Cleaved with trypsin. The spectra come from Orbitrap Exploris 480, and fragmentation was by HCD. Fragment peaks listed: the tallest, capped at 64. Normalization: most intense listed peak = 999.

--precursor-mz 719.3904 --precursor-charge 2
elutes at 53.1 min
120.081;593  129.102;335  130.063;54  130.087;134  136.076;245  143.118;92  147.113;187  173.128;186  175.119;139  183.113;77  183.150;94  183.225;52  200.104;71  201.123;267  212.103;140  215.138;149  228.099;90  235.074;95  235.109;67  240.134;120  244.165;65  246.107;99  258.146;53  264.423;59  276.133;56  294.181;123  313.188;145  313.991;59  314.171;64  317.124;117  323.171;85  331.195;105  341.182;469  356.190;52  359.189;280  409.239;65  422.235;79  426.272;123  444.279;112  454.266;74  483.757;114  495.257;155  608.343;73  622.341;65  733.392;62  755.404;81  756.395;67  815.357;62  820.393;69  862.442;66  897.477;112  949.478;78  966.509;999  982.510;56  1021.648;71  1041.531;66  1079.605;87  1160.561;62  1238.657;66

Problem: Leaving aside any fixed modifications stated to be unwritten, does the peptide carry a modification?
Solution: Modifications to report: none.

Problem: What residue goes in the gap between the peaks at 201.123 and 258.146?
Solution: With a residue mass of 57.021, glycine (G) matches the gap of 57.023.

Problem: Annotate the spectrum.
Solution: [(147.113, "y1 +K"), (294.181, "y2 +F"), (495.257, "y4 +SN"), (608.343, "y5 +L"), (755.404, "y6 +F"), (966.509, "y8 +PN"), (483.757, "y8^2"), (1079.605, "y9 +I"), (201.123, "b2 +LS"), (258.146, "b3 +G"), (359.189, "b4 +T"), (129.102, "y1-H2O"), (130.087, "y1-NH3"), (949.478, "y8-NH3"), (183.113, "b2-H2O"), (240.134, "b3-H2O"), (341.182, "b4-H2O"), (454.266, "b5-H2O"), (173.128, "a2"), (212.103, "int(PN)"), (215.138, "int(TI)"), (228.099, "int(SGT-H2O)"), (246.107, "int(SGT)"), (120.081, "immonium F")]

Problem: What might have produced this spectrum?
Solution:
1) LSGTIPNFLSNFK	firm

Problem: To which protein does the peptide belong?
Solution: Leucine-rich repeat-containing N-terminal plant-type domain-containing protein (C24_LOCUS3299, A0A5S9WLJ4), residues 314 to 326; it is shared, with other genes numbering 2.

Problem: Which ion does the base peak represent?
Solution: The peak at m/z 966.509 comes from y8, that is, the last 8 residues (PNFLSNFK), charge 1+.